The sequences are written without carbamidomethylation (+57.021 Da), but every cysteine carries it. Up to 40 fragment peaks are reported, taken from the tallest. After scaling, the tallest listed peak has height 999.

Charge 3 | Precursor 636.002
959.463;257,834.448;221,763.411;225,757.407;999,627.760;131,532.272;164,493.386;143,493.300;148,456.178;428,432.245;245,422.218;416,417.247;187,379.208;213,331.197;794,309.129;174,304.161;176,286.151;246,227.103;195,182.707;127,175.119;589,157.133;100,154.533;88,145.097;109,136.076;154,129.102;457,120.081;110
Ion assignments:
m/z 331.197: y3 +PSK
m/z 432.245: y4 +T
m/z 757.407: y7 +PEV
m/z 379.208: y7^2+
m/z 959.463: y9 +SD
m/z 309.129: b3 +GNH
m/z 422.218: b4 +I
m/z 763.411: b7 +LVE
m/z 834.448: b8 +A
m/z 129.102: y1-H2O
m/z 227.103: internal PE
Ranking:
  GNHILVEALSDPEVTPSK (0.90)
PTMs: none
Bond coverage: 8 of 17

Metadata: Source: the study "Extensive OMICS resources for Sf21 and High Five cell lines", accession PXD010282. Species listed for the study: Spodoptera frugiperda and Trichoplusia ni. Sample conditions: strain: High Five; material: cells; extract: tryptic peptides, high pH reversed-phase prefractionated; method: MaxQuant Andromeda peak list, HCD FTMS. Proteins were subjected to digestion with trypsin. Charge deconvolution was applied to those fragments whose charge was readable.